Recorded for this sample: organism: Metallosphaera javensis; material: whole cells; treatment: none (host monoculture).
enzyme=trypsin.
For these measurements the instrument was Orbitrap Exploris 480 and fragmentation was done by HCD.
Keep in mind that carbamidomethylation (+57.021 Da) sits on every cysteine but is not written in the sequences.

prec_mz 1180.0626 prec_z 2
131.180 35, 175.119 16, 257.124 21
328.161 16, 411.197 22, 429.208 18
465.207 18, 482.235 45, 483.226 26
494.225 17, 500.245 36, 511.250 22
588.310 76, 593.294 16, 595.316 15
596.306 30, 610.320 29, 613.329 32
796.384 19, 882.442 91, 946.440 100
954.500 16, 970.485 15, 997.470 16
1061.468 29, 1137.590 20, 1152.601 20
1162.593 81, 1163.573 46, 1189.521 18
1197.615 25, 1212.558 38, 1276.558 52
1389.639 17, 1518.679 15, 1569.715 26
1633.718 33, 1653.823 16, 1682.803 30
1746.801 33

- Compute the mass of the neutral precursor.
  That works out to 2358.111 Da: (m/z − 1.00728) × 2.

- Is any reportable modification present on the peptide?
  Yes, the following: oxidation on M17.

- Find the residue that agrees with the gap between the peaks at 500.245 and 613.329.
  The two peaks differ by 113.084; this matches leucine or isoleucine (L/I), residue mass 113.084.

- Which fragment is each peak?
  175.12  y1
588.31  y5
946.44  y8
1061.47  y9
1189.52  y10
1276.56  y11
1389.64  y12
1518.68  y13
1633.72  y14
1746.80  y15
257.12  b3
328.16  b4
429.21  b5
500.25  b6
613.33  b7
970.49  b10
882.44  y8-CH4SO
997.47  y9-CH4SO
1212.56  y11-CH4SO
1569.72  y14-CH4SO
1682.80  y15-CH4SO
411.20  b5-H2O
482.24  b6-H2O
595.32  b7-H2O
596.31  b7-NH3

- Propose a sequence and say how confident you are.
  AANATAILDEISQDPNM[Oxidation]PSQTR 99%

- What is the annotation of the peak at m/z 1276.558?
  m/z 1276.558 is assigned as y11, that is, the last 11 residues (SQDPNMPSQTR), charge 1+.